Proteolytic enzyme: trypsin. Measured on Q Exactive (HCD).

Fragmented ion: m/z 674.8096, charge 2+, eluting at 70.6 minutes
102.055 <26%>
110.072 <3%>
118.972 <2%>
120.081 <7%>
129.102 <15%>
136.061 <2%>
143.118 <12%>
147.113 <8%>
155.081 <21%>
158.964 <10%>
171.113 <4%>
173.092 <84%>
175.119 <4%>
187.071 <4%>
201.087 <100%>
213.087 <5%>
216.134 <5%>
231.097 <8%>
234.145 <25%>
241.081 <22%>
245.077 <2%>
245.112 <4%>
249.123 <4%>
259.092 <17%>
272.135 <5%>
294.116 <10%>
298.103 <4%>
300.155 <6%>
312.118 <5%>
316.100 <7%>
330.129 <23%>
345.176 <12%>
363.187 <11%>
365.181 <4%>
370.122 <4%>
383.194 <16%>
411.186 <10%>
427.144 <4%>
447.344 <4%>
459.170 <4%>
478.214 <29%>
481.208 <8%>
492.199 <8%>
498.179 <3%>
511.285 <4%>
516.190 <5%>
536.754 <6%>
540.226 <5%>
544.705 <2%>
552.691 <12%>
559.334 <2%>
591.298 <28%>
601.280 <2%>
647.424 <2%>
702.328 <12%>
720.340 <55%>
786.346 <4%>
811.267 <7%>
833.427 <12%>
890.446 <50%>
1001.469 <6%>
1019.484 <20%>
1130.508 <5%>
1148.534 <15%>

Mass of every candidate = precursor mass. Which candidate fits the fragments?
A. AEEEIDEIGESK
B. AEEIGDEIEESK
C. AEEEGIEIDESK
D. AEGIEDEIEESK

Answer: C

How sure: firm
Annotation: y1 = 147.11, y2 = 234.15, y3 = 363.19, y4 = 478.21, y5 = 591.30, y6 = 720.34, y7 = 833.43, y8 = 890.45, y9 = 1019.48, y10 = 1148.53, b2 = 201.09, b3 = 330.13, b4 = 459.17, b5 = 516.19, y1-H2O = 129.10, y2-H2O = 216.13, y3-H2O = 345.18, y6-H2O = 702.33, y9-H2O = 1001.47, b3-H2O = 312.12, b5-H2O = 498.18, a2 = 173.09, GI-CO internal = 143.12, GI internal = 171.11, EG internal = 187.07, EE-CO internal = 231.10, EE-H2O internal = 241.08, DE internal = 245.08, EE internal = 259.09, EGI internal = 300.16, imm E = 102.06